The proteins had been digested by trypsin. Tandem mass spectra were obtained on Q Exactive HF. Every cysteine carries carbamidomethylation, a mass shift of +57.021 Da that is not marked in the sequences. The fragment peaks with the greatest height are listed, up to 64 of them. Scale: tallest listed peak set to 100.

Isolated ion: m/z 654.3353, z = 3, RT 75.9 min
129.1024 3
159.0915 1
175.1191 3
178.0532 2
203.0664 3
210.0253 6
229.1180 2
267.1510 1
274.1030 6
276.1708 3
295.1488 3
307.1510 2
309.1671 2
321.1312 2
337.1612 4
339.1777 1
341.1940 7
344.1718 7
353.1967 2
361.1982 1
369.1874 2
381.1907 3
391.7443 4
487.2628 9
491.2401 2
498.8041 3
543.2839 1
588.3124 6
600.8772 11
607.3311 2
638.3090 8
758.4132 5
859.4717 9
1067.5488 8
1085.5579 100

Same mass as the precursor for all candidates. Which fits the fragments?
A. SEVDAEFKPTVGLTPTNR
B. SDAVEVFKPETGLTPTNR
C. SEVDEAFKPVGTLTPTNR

B

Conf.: 0.99
Assigned peaks: 1085.5579 is y10, 859.4717 is y8, 487.2628 is y4, 1067.5488 is y10-H2O, 274.1030 is b3, 588.3124 is y5, 758.4132 is y7, 203.0664 is b2, 276.1708 is internal-FK, 175.1191 is y1, 607.3311 is y11^2, 229.1180 is internal-VE, 543.2839 is y10^2